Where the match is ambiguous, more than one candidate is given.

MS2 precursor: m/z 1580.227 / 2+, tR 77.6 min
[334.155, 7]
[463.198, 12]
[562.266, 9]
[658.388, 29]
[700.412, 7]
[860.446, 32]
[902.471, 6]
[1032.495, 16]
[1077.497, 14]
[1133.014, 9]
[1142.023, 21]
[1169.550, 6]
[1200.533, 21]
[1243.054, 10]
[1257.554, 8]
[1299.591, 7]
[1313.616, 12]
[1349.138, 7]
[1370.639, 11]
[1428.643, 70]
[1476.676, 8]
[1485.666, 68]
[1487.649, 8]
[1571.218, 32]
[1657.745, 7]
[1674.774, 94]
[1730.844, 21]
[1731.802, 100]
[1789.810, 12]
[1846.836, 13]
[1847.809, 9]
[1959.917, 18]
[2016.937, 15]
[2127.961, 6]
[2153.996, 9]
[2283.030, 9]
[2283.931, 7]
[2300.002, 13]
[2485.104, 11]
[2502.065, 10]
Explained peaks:
658.388	y5
860.446	y7 +SD
1032.495	y9 +GD
1169.550	y10 +H
1476.676	y13 +GSY
1674.774	y15 +PT
1789.810	y16 +D
1959.917	y18 +GI
2153.996	y19 +H(+57.02)
1077.497	y19(2+)
2283.030	y20 +E
1142.023	y20(2+)
2485.104	y22 +SD
1243.054	y22(2+)
1299.591	y23(2+) +I
1349.138	y24(2+) +V
334.155	b2 +FW
463.198	b3 +E
562.266	b4 +V
1200.533	b9
1257.554	b10 +G
1370.639	b11 +I
1485.666	b12 +D
2127.961	b18
2300.002	b20 +GD
2502.065	b22 +SD
1428.643	b25(2+) +LQL
1657.745	y15-NH3
1133.014	y20-H2O(2+)
1571.218	prec-H2O(2+)
Leading candidate: FWEVISDEH(+57.02)GIDPTGSYHGDSDLQLER
Confidence: 70%
Observed mass: 3158.439 Da

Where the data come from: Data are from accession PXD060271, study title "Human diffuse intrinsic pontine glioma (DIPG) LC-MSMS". The biological source of the sample is Homo sapiens. Sample details: material: cells; extract: anti-Flag immunoprecipitation. The proteins had been digested by trypsin. Spectra were recorded on Q Exactive HF using HCD fragmentation.